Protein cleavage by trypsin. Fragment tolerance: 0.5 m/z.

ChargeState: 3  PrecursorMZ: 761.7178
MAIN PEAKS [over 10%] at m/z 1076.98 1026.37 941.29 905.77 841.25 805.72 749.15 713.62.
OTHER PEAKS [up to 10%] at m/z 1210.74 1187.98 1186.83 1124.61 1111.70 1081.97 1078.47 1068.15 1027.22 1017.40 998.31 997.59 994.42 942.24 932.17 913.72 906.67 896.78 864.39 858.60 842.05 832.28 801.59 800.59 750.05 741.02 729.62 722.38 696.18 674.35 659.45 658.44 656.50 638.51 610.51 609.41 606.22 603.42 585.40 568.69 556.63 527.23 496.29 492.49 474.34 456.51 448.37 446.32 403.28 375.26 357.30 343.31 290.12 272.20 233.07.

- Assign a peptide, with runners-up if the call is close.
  {"MTGLAEAIANTVQAAQQHDSVK": "very high, 99%"}

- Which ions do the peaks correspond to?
  y18++ 941.29, y17++ 905.77, y20++ 1026.37, y16++ or y7+ 841.25, y14++ 749.15, y15++ 805.72, y13++ or y6+ 713.62, y21++ 1076.98, y17-H2O++ 896.78, y19++ 997.59, b9+ 858.60, b3-H2O+ 272.20, b7+ 674.35, b5+ 474.34, b6+ 603.42, b4+ 403.28, y11+ 1210.74